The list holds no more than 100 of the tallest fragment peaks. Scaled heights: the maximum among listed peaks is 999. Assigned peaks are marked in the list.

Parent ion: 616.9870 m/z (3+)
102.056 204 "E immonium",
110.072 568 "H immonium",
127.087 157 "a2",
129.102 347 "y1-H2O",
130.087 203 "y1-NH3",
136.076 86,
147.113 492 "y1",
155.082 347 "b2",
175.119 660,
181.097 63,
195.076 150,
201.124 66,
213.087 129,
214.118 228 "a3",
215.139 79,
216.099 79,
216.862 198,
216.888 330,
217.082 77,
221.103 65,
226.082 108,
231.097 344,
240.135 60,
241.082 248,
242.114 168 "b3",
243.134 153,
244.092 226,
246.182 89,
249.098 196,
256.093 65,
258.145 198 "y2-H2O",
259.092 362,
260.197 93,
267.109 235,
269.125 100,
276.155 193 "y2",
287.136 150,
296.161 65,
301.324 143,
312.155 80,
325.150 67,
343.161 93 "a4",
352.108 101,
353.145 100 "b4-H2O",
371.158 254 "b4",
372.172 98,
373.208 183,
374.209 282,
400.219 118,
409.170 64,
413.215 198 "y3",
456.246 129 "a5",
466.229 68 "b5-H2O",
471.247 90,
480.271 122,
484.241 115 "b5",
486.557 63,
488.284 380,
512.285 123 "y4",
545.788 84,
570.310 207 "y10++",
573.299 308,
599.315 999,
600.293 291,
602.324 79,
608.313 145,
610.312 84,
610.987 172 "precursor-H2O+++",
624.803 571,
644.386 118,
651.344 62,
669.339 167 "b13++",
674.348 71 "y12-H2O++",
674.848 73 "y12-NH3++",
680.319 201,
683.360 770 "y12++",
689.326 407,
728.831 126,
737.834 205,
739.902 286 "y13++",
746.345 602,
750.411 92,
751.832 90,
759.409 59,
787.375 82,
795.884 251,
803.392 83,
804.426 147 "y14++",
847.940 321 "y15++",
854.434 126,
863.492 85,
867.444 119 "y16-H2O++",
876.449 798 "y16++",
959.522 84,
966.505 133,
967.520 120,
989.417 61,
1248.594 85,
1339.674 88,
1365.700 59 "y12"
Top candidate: PGSELPEGRATIEVHEK, almost certain, 99%
Explained intensity: 38% | Backbone bonds with an ion: 10 of 16 | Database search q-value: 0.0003 | Protein: Neural cell adhesion molecule L1-like protein (Chl1, P70232) | Residues the ladder does not order: P6-E7, G8-E13

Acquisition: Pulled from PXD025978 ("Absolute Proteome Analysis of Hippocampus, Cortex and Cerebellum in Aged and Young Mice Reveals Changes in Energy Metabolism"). The sample comes from Mus musculus. Conditions of this sample: strain: C57BL/10J; extract: SDS lysate, MED FASP LysC and trypsin digest. The peptides come from proteins digested with trypsin. These are HCD spectra acquired on Q Exactive HF.